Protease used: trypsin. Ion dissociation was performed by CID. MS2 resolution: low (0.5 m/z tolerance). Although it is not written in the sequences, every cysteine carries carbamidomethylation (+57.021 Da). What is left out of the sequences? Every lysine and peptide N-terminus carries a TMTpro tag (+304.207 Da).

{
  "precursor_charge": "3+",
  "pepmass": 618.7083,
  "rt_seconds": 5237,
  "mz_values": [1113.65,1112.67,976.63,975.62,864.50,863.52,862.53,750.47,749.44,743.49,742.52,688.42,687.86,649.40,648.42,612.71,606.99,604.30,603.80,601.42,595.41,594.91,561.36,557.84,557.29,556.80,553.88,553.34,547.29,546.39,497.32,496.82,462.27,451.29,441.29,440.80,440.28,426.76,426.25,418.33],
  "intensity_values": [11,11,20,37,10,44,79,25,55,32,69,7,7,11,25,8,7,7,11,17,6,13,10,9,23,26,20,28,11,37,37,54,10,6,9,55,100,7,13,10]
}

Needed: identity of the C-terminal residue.
Residue: arginine (R).

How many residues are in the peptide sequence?
It contains 14 residues.

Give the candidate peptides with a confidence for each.
IQPVHILTSVSSLR
Est. probability: 99%

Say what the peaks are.
mz,ion
440.28,b5++
862.53,y8+
742.52,b4+
749.44,y7+
496.82,b6++
863.52,y8+ isotope
975.62,y9+
546.39,b2+
743.49,b4+ isotope
553.34,b7++
556.80,y10++
648.42,y6+
750.47,y7+ isotope
976.63,y9+ isotope
594.91,b8-H2O++
1112.67,y10+
649.40,y6+ isotope
547.29,b2+ isotope
603.80,b8++
418.33,b1+
462.27,y4+
561.36,y5+
612.71,prec-H2O+++
687.86,b10-H2O++

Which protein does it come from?
Histone-lysine N-methyltransferase EZH2 (EZH2, Q15910), residues 65 to 78.

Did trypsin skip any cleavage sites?
Count: 0.

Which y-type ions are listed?
y4, y5, y6, y7, y8, y9 and y10.

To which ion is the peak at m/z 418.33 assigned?
That peak, m/z 418.33, is b1+: the first residue (I), charge 1+.